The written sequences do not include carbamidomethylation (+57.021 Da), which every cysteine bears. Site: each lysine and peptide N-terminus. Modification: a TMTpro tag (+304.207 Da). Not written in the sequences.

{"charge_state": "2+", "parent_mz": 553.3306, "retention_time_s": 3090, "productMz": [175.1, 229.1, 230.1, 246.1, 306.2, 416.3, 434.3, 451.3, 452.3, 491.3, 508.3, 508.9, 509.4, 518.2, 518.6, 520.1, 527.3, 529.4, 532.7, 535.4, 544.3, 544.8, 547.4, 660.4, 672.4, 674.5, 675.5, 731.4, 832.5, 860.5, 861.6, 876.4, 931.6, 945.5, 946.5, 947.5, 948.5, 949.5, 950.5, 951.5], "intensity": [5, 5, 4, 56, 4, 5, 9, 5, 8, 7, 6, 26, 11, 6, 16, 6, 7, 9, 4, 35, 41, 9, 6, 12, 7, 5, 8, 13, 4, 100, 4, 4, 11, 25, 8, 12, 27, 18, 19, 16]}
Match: EIIAEAR (50%); ELIAEAR (50%)
Precursor neutral mass: 1104.647 Da
Assignments, taking the likeliest candidate: 175.1 = y1+, 229.1 = y2-NH3+, 246.1 = y2+, 434.3 = b1+, 529.4 = b2-H2O+, 544.3 = precursor-H2O++, 547.4 = b2+, 660.4 = b3+, 672.4 = y6+, 731.4 = b4+, 832.5 = a5+, 860.5 = b5+, 861.6 = b5+ iso1, 931.6 = b6+

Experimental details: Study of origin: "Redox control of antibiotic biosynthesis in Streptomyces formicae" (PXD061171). Organism of origin: Streptomyces formicae. Sample conditions: material: whole-cell biomass; medium: SFM agar; time: 5 days growth. Digested with trypsin. Fragmentation by CID; spectra measured on Orbitrap Eclipse. Low-resolution MS/MS; allow 0.5 m/z on fragment masses.